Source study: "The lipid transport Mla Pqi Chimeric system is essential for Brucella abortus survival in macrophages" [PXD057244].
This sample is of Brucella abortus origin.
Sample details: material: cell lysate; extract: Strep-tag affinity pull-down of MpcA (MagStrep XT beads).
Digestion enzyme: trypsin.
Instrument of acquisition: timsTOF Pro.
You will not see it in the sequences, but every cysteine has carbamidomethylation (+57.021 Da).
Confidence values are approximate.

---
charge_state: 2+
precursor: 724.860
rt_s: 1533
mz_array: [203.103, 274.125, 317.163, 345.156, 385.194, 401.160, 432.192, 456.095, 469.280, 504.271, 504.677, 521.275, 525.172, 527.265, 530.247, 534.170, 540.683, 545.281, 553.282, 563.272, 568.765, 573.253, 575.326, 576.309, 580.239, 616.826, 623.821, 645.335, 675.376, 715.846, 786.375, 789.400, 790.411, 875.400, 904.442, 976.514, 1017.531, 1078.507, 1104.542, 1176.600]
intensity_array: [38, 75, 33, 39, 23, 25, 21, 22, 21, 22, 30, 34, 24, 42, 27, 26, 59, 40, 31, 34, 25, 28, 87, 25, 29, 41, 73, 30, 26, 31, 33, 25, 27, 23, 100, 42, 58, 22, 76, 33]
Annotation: 504.27 [y5] | 575.33 [y6] | 789.40 [y8] | 904.44 [y9] | 1017.53 [y10] | 1104.54 [y11] | 623.82 [y13++] | 274.13 [b3] | 345.16 [b4] | 432.19 [b5] | 545.28 [b6] | 527.27 [b6-H2O] | 317.16 [a4] | 715.85 [p-H2O++]
Putative IDs: {"MAAASLDDVAGQTAK": "99%"}
Chemical formula: C59H101N17O23S
Intensity explained: 48%
Bonds covered: 8 of 14
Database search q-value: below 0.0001
Organism: Brucella abortus